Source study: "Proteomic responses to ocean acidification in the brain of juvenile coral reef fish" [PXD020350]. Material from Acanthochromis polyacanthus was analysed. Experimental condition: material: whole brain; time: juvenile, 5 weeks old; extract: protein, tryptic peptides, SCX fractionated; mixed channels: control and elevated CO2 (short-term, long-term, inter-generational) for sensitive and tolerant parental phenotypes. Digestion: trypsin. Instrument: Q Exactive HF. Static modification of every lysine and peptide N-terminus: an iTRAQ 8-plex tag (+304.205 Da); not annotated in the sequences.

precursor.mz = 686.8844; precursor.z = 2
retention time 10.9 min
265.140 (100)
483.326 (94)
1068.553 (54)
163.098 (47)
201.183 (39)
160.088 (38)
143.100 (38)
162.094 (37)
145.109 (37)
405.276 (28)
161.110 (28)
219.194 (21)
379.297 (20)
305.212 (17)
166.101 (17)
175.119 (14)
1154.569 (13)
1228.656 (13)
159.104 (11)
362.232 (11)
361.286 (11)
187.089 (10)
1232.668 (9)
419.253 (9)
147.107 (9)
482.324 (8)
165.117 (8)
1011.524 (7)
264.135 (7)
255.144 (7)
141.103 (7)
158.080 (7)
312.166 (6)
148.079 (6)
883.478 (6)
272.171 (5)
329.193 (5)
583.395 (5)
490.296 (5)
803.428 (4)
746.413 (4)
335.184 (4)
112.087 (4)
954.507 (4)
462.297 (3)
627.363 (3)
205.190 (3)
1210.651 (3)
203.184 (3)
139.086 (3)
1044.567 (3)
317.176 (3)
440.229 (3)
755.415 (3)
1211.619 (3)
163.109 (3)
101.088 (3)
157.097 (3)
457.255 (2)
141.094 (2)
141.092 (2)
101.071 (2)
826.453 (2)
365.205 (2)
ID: GGAGAQGLQGPR [0.90]
Chemical formula: C50[13C]7H97N20[15N]O18
Precursor error: +1.2 ppm
Intensity explained: 15%
Bond coverage: 11 of 11
Species: Acanthochromis polyacanthus
Stretches of unproven order: none
Peak annotations:
101.07	immonium Q
112.09	immonium R-NH3
175.12	y1
255.14	y2-NH3
272.17	y2
305.21	intact tag
312.17	y3-NH3
329.19	y3
362.23	b1
419.25	b2
440.23	y4-NH3
457.26	y4
462.30	a3
490.30	b3
627.36	y6
746.41	b6
755.42	y7
803.43	b7
826.45	y8
883.48	y9
954.51	y10
1011.52	y11
1044.57	b9